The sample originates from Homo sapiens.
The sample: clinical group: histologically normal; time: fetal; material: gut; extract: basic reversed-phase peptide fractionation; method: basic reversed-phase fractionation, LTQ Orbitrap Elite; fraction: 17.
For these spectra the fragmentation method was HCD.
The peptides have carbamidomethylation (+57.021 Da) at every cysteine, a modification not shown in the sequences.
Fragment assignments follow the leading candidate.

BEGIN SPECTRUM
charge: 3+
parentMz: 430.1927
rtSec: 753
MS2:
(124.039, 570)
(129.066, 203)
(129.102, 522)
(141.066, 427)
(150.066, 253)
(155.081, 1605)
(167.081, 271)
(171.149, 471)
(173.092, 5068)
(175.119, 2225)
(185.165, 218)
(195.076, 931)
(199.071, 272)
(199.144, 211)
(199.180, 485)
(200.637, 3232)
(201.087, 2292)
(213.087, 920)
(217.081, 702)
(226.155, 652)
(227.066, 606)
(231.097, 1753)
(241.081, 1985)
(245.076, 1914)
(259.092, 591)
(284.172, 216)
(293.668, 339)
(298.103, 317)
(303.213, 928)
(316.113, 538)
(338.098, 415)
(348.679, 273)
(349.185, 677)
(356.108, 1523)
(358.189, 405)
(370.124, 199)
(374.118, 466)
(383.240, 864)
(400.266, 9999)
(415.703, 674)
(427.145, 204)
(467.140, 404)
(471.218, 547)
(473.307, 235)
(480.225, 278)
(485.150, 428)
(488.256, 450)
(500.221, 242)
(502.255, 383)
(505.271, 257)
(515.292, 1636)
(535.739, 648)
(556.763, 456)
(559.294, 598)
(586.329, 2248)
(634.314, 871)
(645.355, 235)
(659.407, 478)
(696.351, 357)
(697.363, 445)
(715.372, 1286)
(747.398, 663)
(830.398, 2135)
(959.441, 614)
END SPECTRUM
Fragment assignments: a2 173.092; y1 175.119; y3++ 200.637; b2 201.087; internal DP 213.087; internal ED-CO 217.081; internal PK 226.155; internal ED-H2O 227.066; internal EE-CO 231.097; internal EE-H2O 241.081; internal ED 245.076; internal EE 259.092; y5++ 293.668; internal DEA-H2O 298.103; y2 303.213; internal DEA 316.113; y6-H2O++ 349.185; internal EED-H2O 356.108; y6++ 358.189; internal EED 374.118; y3-NH3 383.240; y3 400.266; y7++ 415.703; y8-H2O++ 471.218; y8++ 480.225; y4 515.292; y9-H2O++ 535.739; y5 586.329; y6-H2O 697.363; y6 715.372; y7 830.398; y8 959.441
Suggested sequence: AEEEDEADPKR
Match probability: 99%
Chemical formula: C51H81N15O24
Monoisotopic mass: 1287.5579 Da
Backbone bonds with an ion: 9 of 10
Source protein: Parathymosin (PTMS, P20962)
Order not fixed by the main ion series: A1-E2